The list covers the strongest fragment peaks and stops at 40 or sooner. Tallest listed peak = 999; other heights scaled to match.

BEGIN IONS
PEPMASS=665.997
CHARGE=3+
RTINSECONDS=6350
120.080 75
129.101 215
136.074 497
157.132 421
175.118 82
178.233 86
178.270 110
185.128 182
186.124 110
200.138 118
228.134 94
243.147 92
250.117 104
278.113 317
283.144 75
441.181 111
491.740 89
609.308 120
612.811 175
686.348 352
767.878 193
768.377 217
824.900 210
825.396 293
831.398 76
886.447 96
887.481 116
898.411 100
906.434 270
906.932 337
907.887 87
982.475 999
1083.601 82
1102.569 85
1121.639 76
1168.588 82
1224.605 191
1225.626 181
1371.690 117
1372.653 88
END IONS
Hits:
1. ALYNYFGGKPFETWFR: 99%
Mods: none
Interpreted peaks: Imm-F at 120.080, Imm-Y at 136.074, a2 at 157.132, y1 at 175.118, b2 at 185.128, internal GK at 186.124, internal GGK at 243.147, internal YN-CO at 250.117, internal YN at 278.113, y7++ at 491.740, y4 at 609.308, y10++ at 612.811, y11++ at 686.348, y12++ at 767.878, y12++ isotope at 768.377, y13++ at 824.900, y13++ isotope at 825.396, y14++ at 906.434, y14++ isotope at 906.932, y7 at 982.475, y10 at 1224.605, y11 at 1371.690

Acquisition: The sample: organism: Saccharomyces cerevisiae. Proteins were cut into peptides with trypsin. Spectra were acquired by HCD fragmentation.